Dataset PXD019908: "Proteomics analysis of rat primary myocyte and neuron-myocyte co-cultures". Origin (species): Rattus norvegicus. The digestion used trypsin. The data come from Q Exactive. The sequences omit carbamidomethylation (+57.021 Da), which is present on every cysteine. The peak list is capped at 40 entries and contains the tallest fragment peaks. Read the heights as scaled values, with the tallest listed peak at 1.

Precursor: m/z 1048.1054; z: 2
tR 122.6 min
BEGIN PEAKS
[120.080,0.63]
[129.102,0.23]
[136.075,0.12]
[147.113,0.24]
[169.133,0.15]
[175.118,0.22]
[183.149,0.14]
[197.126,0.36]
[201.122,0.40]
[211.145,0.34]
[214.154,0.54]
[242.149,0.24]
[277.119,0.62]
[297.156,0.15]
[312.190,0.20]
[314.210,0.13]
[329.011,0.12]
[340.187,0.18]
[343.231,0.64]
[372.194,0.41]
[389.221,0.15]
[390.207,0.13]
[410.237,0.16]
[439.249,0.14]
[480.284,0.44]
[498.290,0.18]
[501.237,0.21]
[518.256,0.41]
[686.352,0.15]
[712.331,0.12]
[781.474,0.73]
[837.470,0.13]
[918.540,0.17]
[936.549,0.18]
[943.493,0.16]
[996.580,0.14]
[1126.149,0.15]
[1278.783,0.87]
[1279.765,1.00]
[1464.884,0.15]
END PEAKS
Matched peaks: [(147.113, "y_1"), (343.231, "y_3"), (781.474, "y_7"), (1278.783, "y_12"), (1464.884, "y_14"), (242.149, "b_2"), (389.221, "b_3"), (518.256, "b_4"), (129.102, "y_1-H2O"), (918.540, "y_17-H2O^2"), (372.194, "b_3-NH3"), (501.237, "b_4-NH3"), (214.154, "a_2"), (169.133, "internal VP-CO"), (183.149, "internal PL-CO"), (197.126, "internal VP"), (201.122, "internal IS"), (211.145, "internal PL"), (277.119, "internal FE"), (312.190, "internal PLT"), (340.187, "internal PEL"), (498.290, "internal PLTSV"), (120.080, "immonium F")]
Candidates, best first:
1. QLFEISVPLTSVPELVPVK [90%]
PTMs: none | Backbone bonds with an ion: 8 of 18 | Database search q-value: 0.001 | Precursor neutral mass: 2094.196 Da | Order taken from the database: Q1-L2, S6-V7, P8-V12, P13-V16, P17-V18